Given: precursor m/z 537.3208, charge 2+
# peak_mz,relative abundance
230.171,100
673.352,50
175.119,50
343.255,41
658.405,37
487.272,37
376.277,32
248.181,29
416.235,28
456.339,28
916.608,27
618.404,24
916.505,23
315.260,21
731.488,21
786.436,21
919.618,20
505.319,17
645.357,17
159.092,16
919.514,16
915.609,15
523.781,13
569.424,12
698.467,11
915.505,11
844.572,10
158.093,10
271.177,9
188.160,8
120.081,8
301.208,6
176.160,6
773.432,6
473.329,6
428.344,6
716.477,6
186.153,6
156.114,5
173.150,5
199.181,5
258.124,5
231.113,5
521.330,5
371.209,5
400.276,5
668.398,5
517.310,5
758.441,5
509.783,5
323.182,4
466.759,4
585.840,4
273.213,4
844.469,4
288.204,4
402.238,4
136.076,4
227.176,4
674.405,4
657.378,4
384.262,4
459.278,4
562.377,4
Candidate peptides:
1. [TMT6plex]-ADAWLLR, high
PTMs: a TMT 6/10/11-plex tag on the N-terminus | Precursor mass error: +3.6 ppm | Matched intensity: 45% | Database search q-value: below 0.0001 | Taxon: Mus musculus | Neutral mass: 1072.627 Da
Identified fragments:
whole tag: 230.171
b_4: 673.352
y_1: 175.119
y_5: 658.405
b_3: 487.272
b_2: 416.235
b_5: 786.436
a_4: 645.357
W immonium: 159.092
y_1-NH3: 158.093
y_2-NH3: 271.177
b_1: 301.208
y_6: 773.432
int(AWL): 371.209
a_5: 758.441
a_1: 273.213
y_2: 288.204
y_3-NH3: 384.262
a_3: 459.278

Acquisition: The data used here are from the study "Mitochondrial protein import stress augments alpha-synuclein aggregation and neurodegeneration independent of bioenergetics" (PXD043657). Sampled organism(s): Mus musculus. Experimental condition: material: spinal cord, Triton X-100 insoluble fraction; extract: 0.5% Triton X-100 insoluble fraction. Proteolysis was carried out with trypsin. Instrument for these spectra: Orbitrap Fusion Lumos.